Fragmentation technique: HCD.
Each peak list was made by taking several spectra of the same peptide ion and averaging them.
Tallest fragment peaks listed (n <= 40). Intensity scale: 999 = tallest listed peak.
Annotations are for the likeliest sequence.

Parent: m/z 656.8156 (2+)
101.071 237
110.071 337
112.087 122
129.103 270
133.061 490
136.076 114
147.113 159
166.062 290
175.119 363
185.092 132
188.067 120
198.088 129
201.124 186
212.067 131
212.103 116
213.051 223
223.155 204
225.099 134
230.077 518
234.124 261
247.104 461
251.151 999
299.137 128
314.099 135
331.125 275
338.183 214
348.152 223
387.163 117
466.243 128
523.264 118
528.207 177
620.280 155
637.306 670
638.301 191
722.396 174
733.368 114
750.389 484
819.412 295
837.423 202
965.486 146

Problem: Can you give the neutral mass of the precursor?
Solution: The m/z less the proton mass (1.00728), all multiplied by 2, is 1311.617 Da.

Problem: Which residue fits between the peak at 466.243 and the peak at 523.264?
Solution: The residue mass of glycine (G) is 57.021, which matches the gap of 57.021.

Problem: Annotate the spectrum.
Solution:
101.07  imm Q
110.07  imm H
133.06  y1
201.12  LS internal
223.16  a2
225.10  HS internal
230.08  y2-NH3
247.10  y2
251.15  b2
331.13  y3-NH3
338.18  b3
348.15  y3
387.16  SQGN internal
466.24  b4
523.26  b5
620.28  b6-NH3
637.31  b6
638.30  b6 M+1
722.40  a7
733.37  b7-NH3
750.39  b7
819.41  b8-H2O
837.42  b8
965.49  b9

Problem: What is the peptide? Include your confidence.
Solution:
1. LHSQGNLSQTNN [almost certain]

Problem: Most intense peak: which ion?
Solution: m/z 251.151 corresponds to b2, i.e. the first 2 residues (LH), charge 1+.

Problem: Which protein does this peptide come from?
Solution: Flagellar basal-body rod protein FlgG (flgG, P0ABX5), residues 80 to 91.

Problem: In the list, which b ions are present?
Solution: b2, b3, b4, b5, b6, b7, b8 and b9.